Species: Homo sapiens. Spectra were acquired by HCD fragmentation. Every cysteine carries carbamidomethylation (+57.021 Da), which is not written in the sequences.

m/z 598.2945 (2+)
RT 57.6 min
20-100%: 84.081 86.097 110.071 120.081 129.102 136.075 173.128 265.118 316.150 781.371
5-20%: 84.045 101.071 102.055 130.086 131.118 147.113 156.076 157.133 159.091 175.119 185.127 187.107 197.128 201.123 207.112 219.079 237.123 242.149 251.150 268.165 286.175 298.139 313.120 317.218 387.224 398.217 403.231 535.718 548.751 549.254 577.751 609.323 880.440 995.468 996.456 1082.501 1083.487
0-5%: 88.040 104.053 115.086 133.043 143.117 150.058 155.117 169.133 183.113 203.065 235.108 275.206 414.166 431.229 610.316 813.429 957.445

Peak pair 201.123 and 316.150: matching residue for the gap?
The gap amounts to 115.027; the matching residue is aspartate (D) at residue mass 115.027.

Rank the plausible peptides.
LSDVGDYEGIK
Match confidence: confident

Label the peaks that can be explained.
84.045 immonium E-H2O
84.081 immonium K-NH3
86.097 immonium L/I
88.040 immonium D
102.055 immonium E
129.102 y1-H2O
130.086 y1-NH3
136.075 immonium Y
147.113 y1
173.128 a2
183.113 b2-H2O
201.123 b2
203.065 internal SD
298.139 b3-H2O
316.150 b3
317.218 y3
609.323 y5
781.371 y7
880.440 y8
995.468 y9
1082.501 y10

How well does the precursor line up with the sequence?
The computed m/z is 598.2957; the error is therefore -2.0 ppm.

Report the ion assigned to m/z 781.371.
The peak at m/z 781.371 belongs to y7, i.e. the last 7 residues (GDYEGIK), charge 1+.